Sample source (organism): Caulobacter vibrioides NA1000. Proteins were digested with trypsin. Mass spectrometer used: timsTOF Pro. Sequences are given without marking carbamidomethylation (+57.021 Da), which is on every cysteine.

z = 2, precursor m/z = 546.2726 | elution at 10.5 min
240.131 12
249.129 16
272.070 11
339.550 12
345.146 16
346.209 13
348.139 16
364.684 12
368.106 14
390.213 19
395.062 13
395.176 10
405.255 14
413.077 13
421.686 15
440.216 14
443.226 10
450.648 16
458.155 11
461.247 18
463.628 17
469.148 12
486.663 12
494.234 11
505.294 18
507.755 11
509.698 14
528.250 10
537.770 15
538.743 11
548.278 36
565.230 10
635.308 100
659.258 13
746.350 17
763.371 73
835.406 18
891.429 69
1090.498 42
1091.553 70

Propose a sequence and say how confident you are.
SLGAQSSAAGSR
Confidence: almost certain, 99%

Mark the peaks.
b3-H2O = 240.131 | y4 = 390.213 | b5-NH3 = 440.216 | y5 = 461.247 | precursor-NH3++ = 537.770 | y6 = 548.278 | y7 = 635.308 | y8-NH3 = 746.350 | y8 = 763.371 | y10 = 891.429

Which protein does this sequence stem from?
Type I secretion protein CdzB, adaptor (cdzB, A0A0H3C5E3), residues 117 to 128.

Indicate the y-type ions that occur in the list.
y4, y5, y6, y7, y8 and y10.